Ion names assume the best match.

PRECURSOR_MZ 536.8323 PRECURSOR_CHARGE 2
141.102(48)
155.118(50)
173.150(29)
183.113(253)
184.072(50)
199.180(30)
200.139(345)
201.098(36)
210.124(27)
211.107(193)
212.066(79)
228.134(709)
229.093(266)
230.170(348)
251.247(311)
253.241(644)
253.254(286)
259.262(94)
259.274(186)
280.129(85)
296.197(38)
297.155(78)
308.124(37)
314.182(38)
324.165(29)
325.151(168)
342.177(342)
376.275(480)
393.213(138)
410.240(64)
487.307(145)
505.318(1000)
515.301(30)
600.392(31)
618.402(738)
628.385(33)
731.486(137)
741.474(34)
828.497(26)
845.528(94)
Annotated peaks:
ion	m/z
y1	376.275
y2	505.318
y3	618.402
y4	731.486
y5	845.528
b2	228.134
b3	342.177
y2-H2O	487.307
y3-H2O	600.392
y5-NH3	828.497
b2-H2O	210.124
b2-NH3	211.107
b3-H2O	324.165
b3-NH3	325.151
a2	200.139
a3	314.182
internal-NN-CO	201.098
internal-NN	229.093
tag ion	230.170
Proposed peptide: LNNLIEK[+229.1629]
Confidence in the match: near certain
Elemental formula: C45[13C]4H86N11[15N]O14 | Theoretical neutral mass: 1071.6491 Da | Error: +0.9 ppm | Intensity explained: 66% | Backbone bonds with an ion: 5 of 6 | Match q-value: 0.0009 | Organism: Mytilus galloprovincialis | Precursor neutral mass: 1071.650 Da

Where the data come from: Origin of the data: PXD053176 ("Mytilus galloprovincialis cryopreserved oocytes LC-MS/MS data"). The analysed material came from Mytilus galloprovincialis. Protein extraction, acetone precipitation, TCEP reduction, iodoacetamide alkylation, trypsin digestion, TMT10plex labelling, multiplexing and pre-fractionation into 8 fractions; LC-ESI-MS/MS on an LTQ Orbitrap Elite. The sample: material: oocytes; multiplexed conditions: seawater control, DMSO 1.5 M, ethylene glycol 1.5 M, each cryoprotectant with flash freezing or monitored slow freezing; fraction: 3. The digesting enzyme was trypsin. Run on LTQ Orbitrap Elite.